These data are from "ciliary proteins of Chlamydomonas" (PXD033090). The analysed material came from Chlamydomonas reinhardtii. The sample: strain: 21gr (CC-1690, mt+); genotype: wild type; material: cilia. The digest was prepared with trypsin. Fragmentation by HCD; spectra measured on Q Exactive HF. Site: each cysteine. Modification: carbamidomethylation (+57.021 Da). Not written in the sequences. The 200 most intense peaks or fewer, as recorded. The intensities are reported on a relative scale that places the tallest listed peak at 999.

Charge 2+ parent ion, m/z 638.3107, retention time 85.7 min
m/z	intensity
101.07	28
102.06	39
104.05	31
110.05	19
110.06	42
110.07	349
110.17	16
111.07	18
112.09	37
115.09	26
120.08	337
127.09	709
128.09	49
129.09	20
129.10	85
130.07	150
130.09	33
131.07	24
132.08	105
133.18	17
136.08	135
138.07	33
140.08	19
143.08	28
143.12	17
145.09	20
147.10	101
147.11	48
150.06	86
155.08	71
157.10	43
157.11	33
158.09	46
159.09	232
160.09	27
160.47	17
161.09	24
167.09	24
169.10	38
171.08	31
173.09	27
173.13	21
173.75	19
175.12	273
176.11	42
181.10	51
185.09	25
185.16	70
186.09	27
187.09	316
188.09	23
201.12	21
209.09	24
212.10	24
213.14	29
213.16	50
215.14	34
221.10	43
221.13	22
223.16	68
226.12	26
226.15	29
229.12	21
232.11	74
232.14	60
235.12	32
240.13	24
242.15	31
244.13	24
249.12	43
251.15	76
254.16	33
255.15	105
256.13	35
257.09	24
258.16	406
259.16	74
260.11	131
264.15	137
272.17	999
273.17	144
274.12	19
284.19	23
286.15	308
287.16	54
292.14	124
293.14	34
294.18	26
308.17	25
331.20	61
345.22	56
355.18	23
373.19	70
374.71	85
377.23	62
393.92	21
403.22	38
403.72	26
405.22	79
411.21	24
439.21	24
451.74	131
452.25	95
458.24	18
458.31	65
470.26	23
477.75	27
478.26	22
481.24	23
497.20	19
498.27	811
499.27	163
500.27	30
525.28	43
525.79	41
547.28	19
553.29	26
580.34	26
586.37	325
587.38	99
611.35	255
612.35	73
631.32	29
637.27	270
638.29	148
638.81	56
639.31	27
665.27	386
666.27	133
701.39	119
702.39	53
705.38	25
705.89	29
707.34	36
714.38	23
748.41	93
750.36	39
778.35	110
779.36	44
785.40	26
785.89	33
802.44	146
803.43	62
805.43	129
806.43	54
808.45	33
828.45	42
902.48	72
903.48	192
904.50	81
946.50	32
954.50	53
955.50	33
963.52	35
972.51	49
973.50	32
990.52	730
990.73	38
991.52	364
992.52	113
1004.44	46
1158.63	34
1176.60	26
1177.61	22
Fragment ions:
175.12: y1 +R
272.17: y2 +P
498.27: y4 +PE
611.35: y5 +I
748.41: y6 +H
374.71: y6++
805.43: y7 +G
403.22: y7++
902.48: y8 +P
451.74: y8++
525.28: y9++ +F
665.27: b6
778.35: b7 +I
1004.44: b9 +PE
157.11: y1-H2O
158.09: y1-NH3
254.16: y2-H2O
255.15: y2-NH3
481.24: y4-NH3
637.27: a6
750.36: a7
292.14: internal PGH
308.17: internal GHI
405.22: internal PGHI
439.21: internal FPGH
631.32: internal PGHIPE
101.07: imm Q
102.06: imm E
110.07: imm H
112.09: imm R-NH3
120.08: imm F
111.07: imm H iso1
273.17: y2 iso1
293.14: internal PGH iso1
452.25: y8++ iso1
499.27: y4 iso1
500.27: y4 iso2
666.27: b6 iso1
779.36: b7 iso1
806.43: y7 iso1
Potential peptides: {"[Gln->pyro-Glu]-QDFPGHIPEPR": "confident"}
Mods: cyclisation to pyroglutamate on the N-terminus
Chemical formula: C58H82N16O17
Calculated monoisotopic mass: 1274.6044 Da
Explained intensity: 40%
Cleavages seen: 8 of 10
Residues the ladder does not order: Q1-D2, P8-E9
Further peaks fit a co-eluting peptide: VWSTTDGALLGR/2 at m/z 638.34, with y2 232.14, b2 286.15, y3 345.22, b3 373.19, y4 458.31, y6 586.37, y7 701.39, y8 802.44, y9 903.48, y10 990.52, y11 1176.60